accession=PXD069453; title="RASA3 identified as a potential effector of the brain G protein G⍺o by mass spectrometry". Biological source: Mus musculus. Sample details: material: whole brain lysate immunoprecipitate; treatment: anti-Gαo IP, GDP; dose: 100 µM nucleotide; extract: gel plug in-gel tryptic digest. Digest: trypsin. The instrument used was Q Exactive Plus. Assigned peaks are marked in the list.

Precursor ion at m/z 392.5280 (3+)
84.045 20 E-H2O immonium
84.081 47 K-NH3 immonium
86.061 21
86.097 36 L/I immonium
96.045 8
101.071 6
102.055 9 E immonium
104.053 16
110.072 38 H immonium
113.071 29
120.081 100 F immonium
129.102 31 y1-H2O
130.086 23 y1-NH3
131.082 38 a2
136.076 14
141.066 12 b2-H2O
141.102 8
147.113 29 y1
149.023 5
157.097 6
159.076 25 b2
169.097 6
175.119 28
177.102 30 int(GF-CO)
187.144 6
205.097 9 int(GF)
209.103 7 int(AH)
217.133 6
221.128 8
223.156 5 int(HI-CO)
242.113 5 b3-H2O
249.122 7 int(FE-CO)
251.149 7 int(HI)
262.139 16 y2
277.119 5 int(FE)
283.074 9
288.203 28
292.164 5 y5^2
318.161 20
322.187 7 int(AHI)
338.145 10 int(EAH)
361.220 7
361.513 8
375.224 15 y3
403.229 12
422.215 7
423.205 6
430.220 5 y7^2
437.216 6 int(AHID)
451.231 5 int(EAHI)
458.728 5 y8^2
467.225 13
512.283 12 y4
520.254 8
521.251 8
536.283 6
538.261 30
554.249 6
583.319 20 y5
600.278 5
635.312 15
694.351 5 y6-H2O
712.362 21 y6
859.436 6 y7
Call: GTTGFEAHIDK
How sure: confident, 99%
Also possible: none
Molecular formula: C51H78N14O18; Precursor error: +0.3 ppm; Explained intensity: 64%; Bond coverage: 9 of 10; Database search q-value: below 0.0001; Organism: Mus musculus; Stretches of unproven order: G1-T2